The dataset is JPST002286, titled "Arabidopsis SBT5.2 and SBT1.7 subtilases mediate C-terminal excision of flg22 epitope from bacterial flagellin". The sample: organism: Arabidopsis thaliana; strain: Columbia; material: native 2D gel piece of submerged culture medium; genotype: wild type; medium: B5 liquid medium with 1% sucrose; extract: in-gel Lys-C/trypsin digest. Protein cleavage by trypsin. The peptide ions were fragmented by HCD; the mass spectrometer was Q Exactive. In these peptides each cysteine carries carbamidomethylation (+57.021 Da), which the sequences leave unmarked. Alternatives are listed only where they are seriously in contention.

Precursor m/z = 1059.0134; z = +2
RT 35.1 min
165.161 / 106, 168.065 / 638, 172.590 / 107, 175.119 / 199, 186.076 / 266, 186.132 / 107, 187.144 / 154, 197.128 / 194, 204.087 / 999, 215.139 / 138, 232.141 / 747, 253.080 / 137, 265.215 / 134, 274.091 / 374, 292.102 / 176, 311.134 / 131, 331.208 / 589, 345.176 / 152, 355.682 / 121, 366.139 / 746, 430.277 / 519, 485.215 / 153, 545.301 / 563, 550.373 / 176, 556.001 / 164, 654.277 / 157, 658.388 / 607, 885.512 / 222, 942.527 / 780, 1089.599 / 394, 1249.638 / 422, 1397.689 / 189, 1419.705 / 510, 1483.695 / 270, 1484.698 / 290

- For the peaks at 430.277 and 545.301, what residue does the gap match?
  The residue matching the gap of 115.024 is aspartate (D), residue mass 115.027.

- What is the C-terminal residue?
  Arginine, symbol R.

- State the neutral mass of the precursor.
  Neutral mass = 2 × (m/z − 1.00728) = 2116.012 Da.

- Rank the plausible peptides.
  ITANSFSM[+15.9949]CFGNIIDVVGR
P(correct): 0.99

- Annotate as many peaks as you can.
  942.527	y9
232.141	y2
658.388	y6
331.208	y3
545.301	y5
430.277	y4
1419.705	y13-CH4SO
1249.638	y11
1089.599	y10
1484.698	y13 13C
1483.695	y13
885.512	y8
175.119	y1
197.128	b2-H2O
187.144	a2
215.139	b2

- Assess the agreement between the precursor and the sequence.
  Referenced to the computed m/z of 1059.0113, the error is +1.9 ppm.

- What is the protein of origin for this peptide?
  Eukaryotic aspartyl protease family protein (At3g51330, Q84WU7, Arabidopsis thaliana), residues 263 to 281; number of other genes with the same peptide: 1.

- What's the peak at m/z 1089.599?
  It is y10 at m/z 1089.599: the last 10 residues (FGNIIDVVGR), charge 1+.

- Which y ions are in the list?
  y1, y2, y3, y4, y5, y6, y8, y9, y10, y11 and y13.